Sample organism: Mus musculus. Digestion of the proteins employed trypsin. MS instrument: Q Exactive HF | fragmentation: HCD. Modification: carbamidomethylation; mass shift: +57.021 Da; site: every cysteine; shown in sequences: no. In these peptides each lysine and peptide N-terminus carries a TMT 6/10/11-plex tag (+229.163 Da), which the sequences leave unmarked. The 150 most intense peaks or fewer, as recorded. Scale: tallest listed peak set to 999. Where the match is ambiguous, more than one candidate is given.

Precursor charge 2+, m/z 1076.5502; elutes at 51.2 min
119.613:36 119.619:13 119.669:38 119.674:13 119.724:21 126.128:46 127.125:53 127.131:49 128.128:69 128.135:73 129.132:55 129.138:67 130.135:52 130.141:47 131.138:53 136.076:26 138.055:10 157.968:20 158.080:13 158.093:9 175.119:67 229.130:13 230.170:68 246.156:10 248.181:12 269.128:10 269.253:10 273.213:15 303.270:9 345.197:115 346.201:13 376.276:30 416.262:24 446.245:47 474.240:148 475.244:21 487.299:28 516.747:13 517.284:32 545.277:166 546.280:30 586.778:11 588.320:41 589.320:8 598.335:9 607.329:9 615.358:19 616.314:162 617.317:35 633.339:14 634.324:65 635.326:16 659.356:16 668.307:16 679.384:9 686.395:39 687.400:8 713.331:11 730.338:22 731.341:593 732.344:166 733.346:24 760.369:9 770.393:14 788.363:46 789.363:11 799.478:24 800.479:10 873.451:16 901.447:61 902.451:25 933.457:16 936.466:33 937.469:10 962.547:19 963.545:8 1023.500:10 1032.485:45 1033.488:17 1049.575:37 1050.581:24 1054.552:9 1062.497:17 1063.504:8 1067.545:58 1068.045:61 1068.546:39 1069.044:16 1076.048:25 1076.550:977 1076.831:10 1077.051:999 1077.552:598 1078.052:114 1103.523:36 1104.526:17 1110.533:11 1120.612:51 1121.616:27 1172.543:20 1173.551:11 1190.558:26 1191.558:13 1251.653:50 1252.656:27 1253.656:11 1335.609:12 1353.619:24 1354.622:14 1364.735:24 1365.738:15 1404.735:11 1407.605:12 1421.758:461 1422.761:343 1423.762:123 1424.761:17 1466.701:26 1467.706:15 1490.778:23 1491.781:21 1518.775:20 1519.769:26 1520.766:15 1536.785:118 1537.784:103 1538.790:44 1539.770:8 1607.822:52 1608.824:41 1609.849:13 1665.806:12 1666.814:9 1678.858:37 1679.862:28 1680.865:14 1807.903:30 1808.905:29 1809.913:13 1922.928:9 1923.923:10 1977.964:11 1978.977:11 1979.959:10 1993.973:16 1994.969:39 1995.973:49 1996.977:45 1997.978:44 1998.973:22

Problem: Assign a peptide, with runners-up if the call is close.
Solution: {"DEAAN[+0.9840]GLMASYLAQAGLAR": "confident"}

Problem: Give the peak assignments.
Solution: 175.119 y1 +R | 246.156 y2 +A | 416.262 y4 +GL | 487.299 y5 +A | 615.358 y6 +Q | 686.395 y7 +A | 799.478 y8 +L | 962.547 y9 +Y | 1049.575 y10 +S | 1120.612 y11 +A | 1251.653 y12 +M | 1364.735 y13 +L | 1421.758 y14 +G | 1536.785 y15 +N[+0.9840] | 1607.822 y16 +A | 1678.858 y17 +A | 1807.903 y18 +E | 345.197 b1 +D | 474.240 b2 +E | 545.277 b3 +A | 616.314 b4 +A | 731.341 b5 +N[+0.9840] | 788.363 b6 +G | 901.447 b7 +L | 1032.485 b8 +M | 1103.523 b9 +A | 1190.558 b10 +S | 1353.619 b11 +Y | 1466.701 b12 +L | 1665.806 b14 +AQ | 1977.964 b18 | 158.093 y1-NH3 | 229.130 y2-NH3 | 598.335 y6-NH3 | 1404.735 y14-NH3 | 1518.775 y15-H2O | 1519.769 y15-NH3 | 713.331 b5-H2O | 1172.543 b10-H2O | 1335.609 b11-H2O | 446.245 a2 | 517.284 a3 | 588.320 a4 | 760.369 a6 | 873.451 a7 | 1067.545 precursor-H2O^2+ | 1076.550 precursor^2+ | 136.076 Y immonium | 230.170 intact tag | 126.128 reporter ion | 127.125 reporter ion | 127.131 reporter ion | 128.128 reporter ion | 128.135 reporter ion | 129.132 reporter ion | 129.138 reporter ion | 130.135 reporter ion | 130.141 reporter ion | 131.138 reporter ion | 346.201 b1 isotope | 475.244 b2 isotope | 546.280 b3 isotope | 589.320 a4 isotope | 617.317 b4 isotope | 687.400 y7 isotope | 732.344 b5 isotope | 733.346 b5 2nd isotope | 789.363 b6 isotope | 800.479 y8 isotope | 902.451 b7 isotope | 963.545 y9 isotope | 1033.488 b8 isotope | 1050.581 y10 isotope | 1068.045 precursor-H2O^2+ isotope | 1068.546 precursor-H2O^2+ 2nd isotope | 1069.044 precursor-H2O^2+ 3rd isotope | 1077.051 precursor^2+ isotope | 1077.552 precursor^2+ 2nd isotope | 1078.052 precursor^2+ 3rd isotope | 1104.526 b9 isotope | 1121.616 y11 isotope | 1173.551 b10-H2O isotope | 1191.558 b10 isotope | 1252.656 y12 isotope | 1253.656 y12 2nd isotope | 1354.622 b11 isotope | 1365.738 y13 isotope | 1422.761 y14 isotope | 1423.762 y14 2nd isotope | 1424.761 y14 3rd isotope | 1467.706 b12 isotope | 1520.766 y15-NH3 isotope | 1537.784 y15 isotope | 1538.790 y15 2nd isotope | 1608.824 y16 isotope | 1666.814 b14 isotope | 1679.862 y17 isotope | 1680.865 y17 2nd isotope | 1808.905 y18 isotope | 1809.913 y18 2nd isotope | 1978.977 b18 isotope

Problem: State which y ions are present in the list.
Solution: y1, y2, y4, y5, y6, y7, y8, y9, y10, y11, y12, y13, y14, y15, y16, y17 and y18.

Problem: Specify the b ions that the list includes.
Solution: b1, b2, b3, b4, b5, b6, b7, b8, b9, b10, b11, b12, b14 and b18.

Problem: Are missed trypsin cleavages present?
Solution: Missed cleavages: none.